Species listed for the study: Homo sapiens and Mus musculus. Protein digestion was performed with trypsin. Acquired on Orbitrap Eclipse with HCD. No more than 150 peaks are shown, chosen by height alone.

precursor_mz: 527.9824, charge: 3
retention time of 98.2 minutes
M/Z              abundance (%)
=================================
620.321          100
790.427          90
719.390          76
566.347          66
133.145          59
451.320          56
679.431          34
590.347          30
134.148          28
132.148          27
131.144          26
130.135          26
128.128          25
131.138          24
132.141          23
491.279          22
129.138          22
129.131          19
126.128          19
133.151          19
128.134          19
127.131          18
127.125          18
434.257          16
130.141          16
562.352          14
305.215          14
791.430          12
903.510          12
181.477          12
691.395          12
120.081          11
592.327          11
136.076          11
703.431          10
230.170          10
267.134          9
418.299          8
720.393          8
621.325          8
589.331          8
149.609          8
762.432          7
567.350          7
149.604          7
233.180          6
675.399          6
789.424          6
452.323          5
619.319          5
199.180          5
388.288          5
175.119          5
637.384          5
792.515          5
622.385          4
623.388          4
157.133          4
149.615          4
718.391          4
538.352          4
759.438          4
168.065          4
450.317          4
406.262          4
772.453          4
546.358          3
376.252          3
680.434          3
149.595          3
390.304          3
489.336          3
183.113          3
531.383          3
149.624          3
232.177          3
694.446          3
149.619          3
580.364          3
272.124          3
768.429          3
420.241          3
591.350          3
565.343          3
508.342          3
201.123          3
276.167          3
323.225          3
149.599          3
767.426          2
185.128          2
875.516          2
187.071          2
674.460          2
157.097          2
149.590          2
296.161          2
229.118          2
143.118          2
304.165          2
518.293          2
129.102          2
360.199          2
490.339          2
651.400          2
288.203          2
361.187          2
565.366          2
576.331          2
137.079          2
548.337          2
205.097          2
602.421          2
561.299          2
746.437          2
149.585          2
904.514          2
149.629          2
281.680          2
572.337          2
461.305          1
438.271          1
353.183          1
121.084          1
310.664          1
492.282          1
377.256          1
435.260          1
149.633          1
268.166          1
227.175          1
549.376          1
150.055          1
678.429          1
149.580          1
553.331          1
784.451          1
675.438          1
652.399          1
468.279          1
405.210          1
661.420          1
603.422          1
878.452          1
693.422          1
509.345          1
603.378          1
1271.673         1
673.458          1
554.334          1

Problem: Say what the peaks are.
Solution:
y(1) 451.320
y(2) 566.347
y(3) 679.431
y(4) 792.515
b(1) 434.257
b(2) 491.279
b(3) 620.321
b(4) 719.390
b(5) 790.427
b(6) 903.510
y(2)-H2O 548.337
y(3)-H2O 661.420
a(1) 406.262
a(3) 592.327
a(4) 691.395
a(5) 762.432
a(6) 875.516
int AI-CO 157.133
int AI 185.128
int GE 187.071
int II-CO 199.180
int EV-CO 201.123
int II 227.175
int EV 229.118
cleaved tag 305.215
tag reporter 126.128
tag reporter 127.125
tag reporter 127.131
tag reporter 128.128
tag reporter 128.134
tag reporter 129.131
tag reporter 129.138
tag reporter 130.135
tag reporter 130.141
tag reporter 131.138
tag reporter 131.144
tag reporter 132.141
tag reporter 132.148
tag reporter 133.145
tag reporter 133.151
tag reporter 134.148
b(1) M+1 435.260
y(1) M+1 452.323
b(2) M+1 492.282
y(2) M+1 567.350
b(3) M+1 621.325
y(3) M+1 680.434
b(4) M+1 720.393
b(5) M+1 791.430
b(6) M+1 904.514

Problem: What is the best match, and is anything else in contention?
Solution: (tmtpro)-EGEVAIIDK(tmtpro)
Confidence: 99%
Could also be: none found

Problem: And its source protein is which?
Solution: Connector enhancer of kinase suppressor of ras 2 (CNKSR2, Q8WXI2, Homo sapiens), residues 966 to 974; number of other genes with the same peptide: 1.

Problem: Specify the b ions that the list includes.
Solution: b1, b2, b3, b4, b5 and b6.

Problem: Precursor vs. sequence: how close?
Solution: Theoretical m/z = 527.9830, thus error = -1.1 ppm.